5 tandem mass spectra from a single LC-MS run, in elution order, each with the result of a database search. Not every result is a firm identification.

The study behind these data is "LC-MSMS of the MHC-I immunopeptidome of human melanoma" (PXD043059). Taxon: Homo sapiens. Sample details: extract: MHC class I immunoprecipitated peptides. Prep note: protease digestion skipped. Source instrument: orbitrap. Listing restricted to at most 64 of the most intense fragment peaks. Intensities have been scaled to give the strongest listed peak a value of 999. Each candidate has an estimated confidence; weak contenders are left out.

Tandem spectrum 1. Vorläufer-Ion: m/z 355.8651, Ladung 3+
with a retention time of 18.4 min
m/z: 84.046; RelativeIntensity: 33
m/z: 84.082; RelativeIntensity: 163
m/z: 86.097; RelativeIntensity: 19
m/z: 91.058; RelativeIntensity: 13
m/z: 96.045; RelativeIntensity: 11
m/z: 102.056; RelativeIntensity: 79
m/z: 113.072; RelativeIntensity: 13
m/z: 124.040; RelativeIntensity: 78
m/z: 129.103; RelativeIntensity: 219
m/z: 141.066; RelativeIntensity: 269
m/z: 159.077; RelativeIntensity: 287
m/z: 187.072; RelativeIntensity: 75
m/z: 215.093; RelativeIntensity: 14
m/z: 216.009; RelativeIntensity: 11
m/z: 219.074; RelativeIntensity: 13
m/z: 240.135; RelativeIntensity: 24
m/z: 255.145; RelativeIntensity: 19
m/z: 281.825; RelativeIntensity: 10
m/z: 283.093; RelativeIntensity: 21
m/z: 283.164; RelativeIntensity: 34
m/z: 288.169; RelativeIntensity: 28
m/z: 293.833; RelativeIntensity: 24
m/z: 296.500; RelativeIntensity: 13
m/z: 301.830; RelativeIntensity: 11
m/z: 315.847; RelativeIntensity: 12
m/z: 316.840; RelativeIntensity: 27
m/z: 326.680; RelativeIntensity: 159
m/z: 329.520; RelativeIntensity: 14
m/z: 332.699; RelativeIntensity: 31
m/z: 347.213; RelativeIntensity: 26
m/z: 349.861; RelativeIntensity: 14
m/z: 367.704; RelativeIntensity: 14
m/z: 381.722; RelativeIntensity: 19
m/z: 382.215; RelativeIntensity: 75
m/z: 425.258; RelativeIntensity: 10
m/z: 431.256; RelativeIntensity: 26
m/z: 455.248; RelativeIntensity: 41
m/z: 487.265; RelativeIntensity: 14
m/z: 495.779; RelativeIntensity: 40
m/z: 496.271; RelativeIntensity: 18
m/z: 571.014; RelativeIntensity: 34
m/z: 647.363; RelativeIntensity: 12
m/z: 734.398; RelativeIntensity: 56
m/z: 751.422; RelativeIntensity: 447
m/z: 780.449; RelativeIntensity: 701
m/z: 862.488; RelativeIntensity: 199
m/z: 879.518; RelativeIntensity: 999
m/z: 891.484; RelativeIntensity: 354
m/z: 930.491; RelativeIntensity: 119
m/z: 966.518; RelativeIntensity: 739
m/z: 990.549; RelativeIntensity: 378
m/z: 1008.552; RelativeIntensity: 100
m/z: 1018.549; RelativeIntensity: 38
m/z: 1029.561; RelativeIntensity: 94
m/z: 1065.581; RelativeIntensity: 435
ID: not identified

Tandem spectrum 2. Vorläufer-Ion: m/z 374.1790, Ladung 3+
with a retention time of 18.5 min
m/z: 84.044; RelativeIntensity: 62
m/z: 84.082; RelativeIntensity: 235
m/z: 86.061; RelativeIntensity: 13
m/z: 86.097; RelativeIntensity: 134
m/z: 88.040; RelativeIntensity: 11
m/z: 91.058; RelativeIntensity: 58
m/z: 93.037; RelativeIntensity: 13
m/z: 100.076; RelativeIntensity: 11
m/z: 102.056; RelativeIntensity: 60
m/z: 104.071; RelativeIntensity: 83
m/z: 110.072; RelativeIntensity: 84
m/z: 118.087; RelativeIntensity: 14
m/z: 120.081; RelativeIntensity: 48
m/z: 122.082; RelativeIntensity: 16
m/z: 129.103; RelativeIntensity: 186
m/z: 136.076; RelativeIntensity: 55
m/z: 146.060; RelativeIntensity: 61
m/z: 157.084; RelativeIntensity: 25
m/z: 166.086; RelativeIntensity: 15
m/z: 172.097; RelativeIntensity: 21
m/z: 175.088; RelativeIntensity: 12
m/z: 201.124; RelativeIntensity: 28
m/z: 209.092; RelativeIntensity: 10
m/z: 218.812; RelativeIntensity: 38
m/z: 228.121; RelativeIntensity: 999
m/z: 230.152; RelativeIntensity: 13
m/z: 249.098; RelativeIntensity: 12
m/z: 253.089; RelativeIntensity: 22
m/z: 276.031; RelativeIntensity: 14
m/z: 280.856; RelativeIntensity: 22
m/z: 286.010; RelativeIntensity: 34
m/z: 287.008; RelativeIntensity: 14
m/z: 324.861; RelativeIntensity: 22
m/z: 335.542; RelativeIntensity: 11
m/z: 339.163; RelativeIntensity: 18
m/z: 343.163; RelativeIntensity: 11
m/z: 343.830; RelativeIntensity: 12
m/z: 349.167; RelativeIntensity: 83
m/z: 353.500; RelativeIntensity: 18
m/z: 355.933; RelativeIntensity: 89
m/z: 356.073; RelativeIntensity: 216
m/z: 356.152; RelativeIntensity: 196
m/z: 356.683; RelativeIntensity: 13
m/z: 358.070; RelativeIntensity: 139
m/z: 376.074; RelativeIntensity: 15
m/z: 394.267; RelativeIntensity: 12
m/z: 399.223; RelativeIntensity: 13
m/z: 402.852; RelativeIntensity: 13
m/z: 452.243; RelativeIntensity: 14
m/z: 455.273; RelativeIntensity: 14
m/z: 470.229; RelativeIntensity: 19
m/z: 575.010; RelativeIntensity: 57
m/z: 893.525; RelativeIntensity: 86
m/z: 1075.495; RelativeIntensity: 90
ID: unassigned

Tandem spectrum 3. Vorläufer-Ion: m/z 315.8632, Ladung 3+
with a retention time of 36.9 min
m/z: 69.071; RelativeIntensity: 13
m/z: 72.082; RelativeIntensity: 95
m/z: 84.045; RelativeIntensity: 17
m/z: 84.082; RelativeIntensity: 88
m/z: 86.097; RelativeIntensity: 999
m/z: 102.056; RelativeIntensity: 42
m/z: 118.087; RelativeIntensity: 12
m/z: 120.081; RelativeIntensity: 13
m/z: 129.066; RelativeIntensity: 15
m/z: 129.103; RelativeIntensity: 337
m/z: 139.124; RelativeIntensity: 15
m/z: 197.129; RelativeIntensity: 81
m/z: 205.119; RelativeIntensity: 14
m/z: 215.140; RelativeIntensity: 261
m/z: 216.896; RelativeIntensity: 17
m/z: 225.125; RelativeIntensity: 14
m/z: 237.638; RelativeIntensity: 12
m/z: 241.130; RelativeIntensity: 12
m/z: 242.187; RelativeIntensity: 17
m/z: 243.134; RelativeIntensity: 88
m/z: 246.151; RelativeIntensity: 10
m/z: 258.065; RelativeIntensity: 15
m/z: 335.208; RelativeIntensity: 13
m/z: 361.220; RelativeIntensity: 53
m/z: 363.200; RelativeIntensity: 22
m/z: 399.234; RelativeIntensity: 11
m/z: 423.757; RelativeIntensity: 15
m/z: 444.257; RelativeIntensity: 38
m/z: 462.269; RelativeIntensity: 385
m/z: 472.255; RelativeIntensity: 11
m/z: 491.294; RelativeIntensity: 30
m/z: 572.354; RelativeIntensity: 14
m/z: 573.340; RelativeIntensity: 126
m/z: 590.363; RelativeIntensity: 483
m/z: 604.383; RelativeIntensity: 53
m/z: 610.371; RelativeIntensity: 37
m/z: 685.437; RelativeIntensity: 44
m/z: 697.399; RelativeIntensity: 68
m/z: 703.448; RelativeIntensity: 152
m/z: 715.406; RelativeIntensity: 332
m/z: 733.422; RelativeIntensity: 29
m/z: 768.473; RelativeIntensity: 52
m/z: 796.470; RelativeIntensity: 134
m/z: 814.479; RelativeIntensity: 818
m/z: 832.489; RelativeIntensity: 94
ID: LEIKTRSV
Estimated probability: 99%
Modifications: none
Peaks accounted for:
118.087	y1 +V
205.119	y2 +S
361.220	y3 +R
462.269	y4 +T
590.363	y5 +K
703.448	y6 +I
832.489	y7 +E
243.134	b2 +LE
444.257	y4-H2O
572.354	y5-H2O
573.340	y5-NH3
685.437	y6-H2O
814.479	y7-H2O
225.125	b2-H2O
215.140	a2
242.187	int(IK)
72.082	V immonium
84.045	E-H2O immonium
84.082	K-NH3 immonium
86.097	L/I immonium
102.056	E immonium

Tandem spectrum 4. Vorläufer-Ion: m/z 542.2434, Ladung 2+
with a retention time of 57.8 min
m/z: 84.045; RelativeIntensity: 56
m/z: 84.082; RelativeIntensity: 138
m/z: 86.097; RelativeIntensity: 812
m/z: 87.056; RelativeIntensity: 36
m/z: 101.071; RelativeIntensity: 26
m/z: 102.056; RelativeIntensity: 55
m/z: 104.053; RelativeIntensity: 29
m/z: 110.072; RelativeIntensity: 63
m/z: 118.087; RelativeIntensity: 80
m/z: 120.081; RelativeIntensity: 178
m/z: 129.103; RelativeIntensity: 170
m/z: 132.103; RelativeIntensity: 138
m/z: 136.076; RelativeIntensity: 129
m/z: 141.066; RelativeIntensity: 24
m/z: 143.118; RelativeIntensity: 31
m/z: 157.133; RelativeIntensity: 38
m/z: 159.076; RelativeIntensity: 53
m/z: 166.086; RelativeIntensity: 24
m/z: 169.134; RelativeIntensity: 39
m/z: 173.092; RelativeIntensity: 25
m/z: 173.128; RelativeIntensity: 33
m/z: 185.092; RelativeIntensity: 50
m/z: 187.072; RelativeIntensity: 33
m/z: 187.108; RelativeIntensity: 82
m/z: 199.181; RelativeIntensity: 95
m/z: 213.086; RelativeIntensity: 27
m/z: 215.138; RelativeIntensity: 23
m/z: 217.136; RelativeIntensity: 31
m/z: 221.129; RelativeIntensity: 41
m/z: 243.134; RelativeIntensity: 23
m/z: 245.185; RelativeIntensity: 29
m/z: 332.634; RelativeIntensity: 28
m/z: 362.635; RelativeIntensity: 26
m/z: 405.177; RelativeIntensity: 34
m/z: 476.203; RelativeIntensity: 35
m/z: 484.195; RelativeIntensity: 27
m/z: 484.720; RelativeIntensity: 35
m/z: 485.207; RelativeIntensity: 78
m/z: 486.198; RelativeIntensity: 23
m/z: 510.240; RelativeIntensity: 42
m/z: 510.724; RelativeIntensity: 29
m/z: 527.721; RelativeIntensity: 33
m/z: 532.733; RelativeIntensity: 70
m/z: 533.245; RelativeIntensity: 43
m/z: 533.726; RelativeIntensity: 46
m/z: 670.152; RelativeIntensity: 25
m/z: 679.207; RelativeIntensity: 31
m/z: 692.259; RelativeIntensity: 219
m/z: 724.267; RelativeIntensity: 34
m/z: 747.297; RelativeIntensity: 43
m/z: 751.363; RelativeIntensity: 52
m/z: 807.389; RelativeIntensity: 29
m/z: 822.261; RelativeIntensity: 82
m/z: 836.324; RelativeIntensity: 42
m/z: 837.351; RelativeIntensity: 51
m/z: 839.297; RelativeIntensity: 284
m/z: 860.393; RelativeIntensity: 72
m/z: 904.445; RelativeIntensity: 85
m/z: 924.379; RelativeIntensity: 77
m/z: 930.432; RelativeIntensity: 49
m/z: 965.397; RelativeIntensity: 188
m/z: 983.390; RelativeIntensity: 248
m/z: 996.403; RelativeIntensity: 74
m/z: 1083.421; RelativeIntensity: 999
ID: none found

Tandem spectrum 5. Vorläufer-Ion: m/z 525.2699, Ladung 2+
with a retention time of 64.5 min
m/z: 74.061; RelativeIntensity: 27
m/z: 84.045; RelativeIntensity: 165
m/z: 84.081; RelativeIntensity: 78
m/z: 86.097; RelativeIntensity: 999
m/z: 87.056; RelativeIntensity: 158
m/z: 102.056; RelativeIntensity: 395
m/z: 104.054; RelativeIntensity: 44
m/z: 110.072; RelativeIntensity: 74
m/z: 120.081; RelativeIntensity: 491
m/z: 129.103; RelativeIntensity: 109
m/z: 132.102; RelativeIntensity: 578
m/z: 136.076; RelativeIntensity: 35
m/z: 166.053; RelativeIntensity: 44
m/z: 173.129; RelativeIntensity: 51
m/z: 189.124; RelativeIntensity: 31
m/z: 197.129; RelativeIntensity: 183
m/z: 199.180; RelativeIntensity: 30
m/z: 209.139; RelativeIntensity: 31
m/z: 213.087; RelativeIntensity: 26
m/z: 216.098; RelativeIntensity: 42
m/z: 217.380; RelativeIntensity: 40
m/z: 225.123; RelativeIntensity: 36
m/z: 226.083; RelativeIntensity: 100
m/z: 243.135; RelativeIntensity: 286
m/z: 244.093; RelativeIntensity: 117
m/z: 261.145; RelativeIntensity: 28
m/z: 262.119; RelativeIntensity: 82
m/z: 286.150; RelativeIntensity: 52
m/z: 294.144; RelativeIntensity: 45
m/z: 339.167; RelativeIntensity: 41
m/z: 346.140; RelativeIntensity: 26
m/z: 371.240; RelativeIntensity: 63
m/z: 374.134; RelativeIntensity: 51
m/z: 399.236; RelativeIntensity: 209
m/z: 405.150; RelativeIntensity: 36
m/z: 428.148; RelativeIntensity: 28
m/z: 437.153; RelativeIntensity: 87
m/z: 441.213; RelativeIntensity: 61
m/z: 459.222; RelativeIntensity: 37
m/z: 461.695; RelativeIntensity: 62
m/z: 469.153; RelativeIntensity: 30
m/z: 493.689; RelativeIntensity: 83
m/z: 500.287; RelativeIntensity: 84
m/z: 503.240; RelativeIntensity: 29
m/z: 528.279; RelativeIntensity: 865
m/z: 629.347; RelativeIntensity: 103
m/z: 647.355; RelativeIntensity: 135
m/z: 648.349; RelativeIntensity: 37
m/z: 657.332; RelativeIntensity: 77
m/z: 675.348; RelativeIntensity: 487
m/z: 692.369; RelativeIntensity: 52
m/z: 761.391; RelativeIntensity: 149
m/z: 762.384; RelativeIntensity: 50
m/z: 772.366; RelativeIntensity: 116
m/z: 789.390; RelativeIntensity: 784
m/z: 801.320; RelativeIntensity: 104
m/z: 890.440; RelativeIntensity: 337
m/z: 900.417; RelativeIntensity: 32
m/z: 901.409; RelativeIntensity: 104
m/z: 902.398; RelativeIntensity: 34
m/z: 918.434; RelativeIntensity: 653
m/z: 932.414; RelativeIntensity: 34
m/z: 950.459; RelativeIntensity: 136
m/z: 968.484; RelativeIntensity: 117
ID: RELEFNEI
Estimated probability: 95%
Modifications: none
Peaks accounted for:
132.102	y1 +I
261.145	y2 +E
286.150	b2 +RE
399.236	b3 +L
528.279	b4 +E
675.348	b5 +F
789.390	b6 +N
918.434	b7 +E
243.135	y2-H2O
657.332	b5-H2O
772.366	b6-NH3
900.417	b7-H2O
901.409	b7-NH3
371.240	a3
500.287	a4
647.355	a5
761.391	a6
890.440	a7
216.098	int(NE-CO)
226.083	int(NE-H2O)
244.093	int(NE)
262.119	int(FN)
84.045	E-H2O immonium
86.097	L/I immonium
87.056	N immonium
102.056	E immonium
120.081	F immonium